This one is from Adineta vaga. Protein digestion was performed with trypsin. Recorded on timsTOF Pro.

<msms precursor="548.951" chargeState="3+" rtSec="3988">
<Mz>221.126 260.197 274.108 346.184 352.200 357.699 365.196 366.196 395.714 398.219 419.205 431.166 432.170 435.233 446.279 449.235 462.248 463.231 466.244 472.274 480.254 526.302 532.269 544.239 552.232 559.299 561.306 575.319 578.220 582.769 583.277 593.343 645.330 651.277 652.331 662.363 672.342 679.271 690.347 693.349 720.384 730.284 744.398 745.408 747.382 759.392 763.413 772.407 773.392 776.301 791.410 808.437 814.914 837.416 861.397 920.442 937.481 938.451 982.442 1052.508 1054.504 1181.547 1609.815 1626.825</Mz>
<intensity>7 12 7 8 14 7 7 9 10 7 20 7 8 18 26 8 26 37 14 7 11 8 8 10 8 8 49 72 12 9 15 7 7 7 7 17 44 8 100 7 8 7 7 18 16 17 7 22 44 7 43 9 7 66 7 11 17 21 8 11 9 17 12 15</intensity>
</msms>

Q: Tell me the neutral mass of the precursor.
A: 1643.831 Da, i.e. (m/z − 1.00728) × 3.

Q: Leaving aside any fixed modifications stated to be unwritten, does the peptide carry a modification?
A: No, none.

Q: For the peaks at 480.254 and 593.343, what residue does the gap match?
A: Gap 113.089: leucine or isoleucine (L/I), residue mass 113.084.

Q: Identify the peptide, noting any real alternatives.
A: QLTHLNTFEDWLK, 0.99

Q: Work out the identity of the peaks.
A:
260.197  y2
352.200  int LTH
365.196  int HLN
395.714  b7-H2O 2+
419.205  y6 2+
446.279  y3
462.248  b4-H2O
463.231  b4-NH3
466.244  int THLN
480.254  b4
544.239  int EDWL
561.306  y4
593.343  b5
672.342  y5-H2O
690.347  y5
693.349  y11-H2O 2+
791.410  b7-NH3
808.437  b7
837.416  y6
920.442  y7-H2O
937.481  b8-H2O
938.451  y7
1052.508  y8
1181.547  b10-H2O

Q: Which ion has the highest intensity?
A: m/z 690.347 corresponds to y5, i.e. the last 5 residues (EDWLK), charge 1+.

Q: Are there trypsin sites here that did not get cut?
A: No site was missed.

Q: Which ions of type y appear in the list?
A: y2, y3, y4, y5, y6, y7 and y8.

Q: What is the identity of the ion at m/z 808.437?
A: m/z 808.437 represents b7, namely the first 7 residues (QLTHLNT), charge 1+.